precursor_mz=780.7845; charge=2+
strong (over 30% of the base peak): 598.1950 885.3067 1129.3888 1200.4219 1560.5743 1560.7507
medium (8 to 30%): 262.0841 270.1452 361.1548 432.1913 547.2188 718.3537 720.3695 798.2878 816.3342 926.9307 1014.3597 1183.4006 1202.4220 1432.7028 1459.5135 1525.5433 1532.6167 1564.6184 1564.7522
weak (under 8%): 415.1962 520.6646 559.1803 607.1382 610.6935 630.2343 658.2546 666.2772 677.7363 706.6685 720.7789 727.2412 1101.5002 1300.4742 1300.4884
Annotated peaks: [(262.0841, "b2"), (361.1548, "b3"), (432.1913, "b4"), (547.2188, "b5"), (598.1950, "y4"), (658.2546, "b6-H2O"), (727.2412, "y5"), (798.2878, "y6"), (816.3342, "b8-H2O"), (885.3067, "y7"), (1014.3597, "y8"), (1129.3888, "y9"), (1183.4006, "y10-NH3"), (1200.4219, "y10"), (1459.5135, "y12")]
Peptide: TC[Carbamidomethyl]VADESAENC[Cysteinyl]DK
Certainty: 0.85
Other possibilities: none of these (0.15)
Chemical formula: C57H93N17O28S3
Monoisotopic mass: 1559.5538 Da
Precursor error: +0.4 ppm
Bond coverage: 9 of 12
Neutral mass: 1559.554 Da
Order not shown by the fragments: N10-K13

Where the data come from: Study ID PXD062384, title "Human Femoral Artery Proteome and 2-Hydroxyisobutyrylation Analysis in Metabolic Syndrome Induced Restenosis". The sample was taken from Homo sapiens. Digested with trypsin. Measured on timsTOF Pro. Processing: isotope clusters collapsed and converted to charge 1; other peaks left as measured.